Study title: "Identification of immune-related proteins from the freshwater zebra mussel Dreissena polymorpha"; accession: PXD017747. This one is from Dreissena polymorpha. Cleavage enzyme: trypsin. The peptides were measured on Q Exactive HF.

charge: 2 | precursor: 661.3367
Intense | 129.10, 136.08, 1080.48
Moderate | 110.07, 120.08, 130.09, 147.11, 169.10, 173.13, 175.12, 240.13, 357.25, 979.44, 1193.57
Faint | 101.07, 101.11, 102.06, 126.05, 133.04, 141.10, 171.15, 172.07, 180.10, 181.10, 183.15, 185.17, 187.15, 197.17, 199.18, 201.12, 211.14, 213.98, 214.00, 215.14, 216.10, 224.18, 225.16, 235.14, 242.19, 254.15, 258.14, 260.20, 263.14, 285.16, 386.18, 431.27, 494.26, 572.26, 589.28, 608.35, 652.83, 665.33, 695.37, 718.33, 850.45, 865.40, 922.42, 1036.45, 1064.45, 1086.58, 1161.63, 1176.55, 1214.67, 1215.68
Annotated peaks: y_1 +R 175.12; y_4 +WNN 589.28; y_5 +E 718.33; y_6 +F 865.40; y_7 +G 922.42; y_8 +G 979.44; y_9 +T 1080.48; y_10 +L 1193.57; b_2 +KL 242.19; y_3-NH3 386.18; y_4-NH3 572.26; y_10-NH3 1176.55; b_2-H2O 224.18; b_2-NH3 225.16; a_1 101.11; precursor-NH3^2+ 652.83; int. TGG 216.10; imm(E) 102.06; imm(F) 120.08
Suggested sequence: KLTGGFEWNNR [0.99]
Modifications: none
Formula: C59H88N18O17
Monoisotopic mass: 1320.6575 Da
Error: +1.0 ppm
Intensity explained: 29%
Cleavages seen: 8 of 10
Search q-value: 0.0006
Organism: Dreissena polymorpha
Cleavage: one end was not made by the enzyme